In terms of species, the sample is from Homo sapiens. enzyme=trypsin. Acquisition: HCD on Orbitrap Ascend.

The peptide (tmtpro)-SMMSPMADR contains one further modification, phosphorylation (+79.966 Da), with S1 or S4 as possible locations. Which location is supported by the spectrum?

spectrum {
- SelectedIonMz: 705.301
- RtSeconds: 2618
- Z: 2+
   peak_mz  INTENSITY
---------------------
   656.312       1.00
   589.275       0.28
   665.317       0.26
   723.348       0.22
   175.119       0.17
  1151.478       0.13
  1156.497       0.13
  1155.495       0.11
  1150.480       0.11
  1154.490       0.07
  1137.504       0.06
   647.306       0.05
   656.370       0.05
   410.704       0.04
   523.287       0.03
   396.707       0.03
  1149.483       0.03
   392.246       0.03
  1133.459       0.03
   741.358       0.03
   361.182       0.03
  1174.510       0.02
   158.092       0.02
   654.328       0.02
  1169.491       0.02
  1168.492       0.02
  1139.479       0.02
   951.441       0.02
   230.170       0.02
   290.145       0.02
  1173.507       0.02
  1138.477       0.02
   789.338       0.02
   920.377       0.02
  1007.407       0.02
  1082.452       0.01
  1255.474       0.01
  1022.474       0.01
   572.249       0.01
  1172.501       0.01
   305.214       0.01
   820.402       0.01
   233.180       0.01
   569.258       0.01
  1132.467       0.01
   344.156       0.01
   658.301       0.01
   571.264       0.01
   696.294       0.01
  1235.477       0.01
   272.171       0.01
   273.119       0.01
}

Site assignment: S4 ((tmtpro)-SMMS(ph)PMADR). On the basis of b1 at 392.246, b2 at 523.287 and b3 at 654.328, the site that fits is S4, not S1.

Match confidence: 99%
Assigned peaks:
656.312	prec-98^2
589.275	y5
723.348	b4-98
175.119	y1
1137.504	b8-98
523.287	b2
392.246	b1
361.182	y3
158.092	y1-17
654.328	b3
951.441	b6-98
290.145	y2
789.338	y7-98
920.377	y8-98
1022.474	b7-98
572.249	y5-17
305.214	cleaved tag
820.402	b5-98
344.156	y3-17
658.301	y6-98
571.264	y5-18
696.294	prec-18^2
1235.477	b8
273.119	y2-17